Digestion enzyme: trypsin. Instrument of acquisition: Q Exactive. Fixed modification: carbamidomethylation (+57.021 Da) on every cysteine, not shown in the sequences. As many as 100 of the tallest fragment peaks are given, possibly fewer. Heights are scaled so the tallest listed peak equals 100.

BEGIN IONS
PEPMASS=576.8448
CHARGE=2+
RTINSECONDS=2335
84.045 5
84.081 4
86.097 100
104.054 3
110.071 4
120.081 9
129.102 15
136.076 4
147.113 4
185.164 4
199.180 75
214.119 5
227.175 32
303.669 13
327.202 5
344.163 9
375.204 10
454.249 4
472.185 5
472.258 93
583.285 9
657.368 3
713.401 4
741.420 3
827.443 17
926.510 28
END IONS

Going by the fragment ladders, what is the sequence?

The precursor is at m/z 576.8448, its charge is 2+, and its neutral mass is 1151.675 Da.

y-ion ladder, read starting at the C-terminus, from H2O plus a proton (19.018):
y1 147.113: +128.095 = K
y3 375.204: +228.091 = maybe M + P, or N + N; order not shown
y4 472.258: +97.054 = P
y6 713.401: +241.143 = maybe L/I + Q; order not shown
y7 827.443: +114.042 = N
y8 926.510: +99.067 = V
Difference between MH+ and the last y ion: 226.17 = tentatively L/I + L/I

From these steps alone: (226.17 Da)VN(241.143 Da)P(228.091 Da)K.

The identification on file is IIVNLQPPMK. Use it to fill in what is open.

- II: calculated 226.168, observed 226.17
- LQ: calculated 241.143, observed 241.143
- PM: calculated 228.093, observed 228.091
Total: 1151.674 Da calculated, 1151.675 Da from the precursor.

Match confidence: very high, 99%
Fragment matches: 84.045 imm Q-NH3, 84.081 imm K-NH3, 86.097 imm L/I, 104.054 imm M, 129.102 y1-H2O, 147.113 y1, 199.180 a2, 214.119 int. VN, 227.175 b2, 327.202 int. IVN, 375.204 y3, 454.249 y4-H2O, 472.258 y4, 583.285 y5-NH3, 713.401 y6, 827.443 y7, 926.510 y8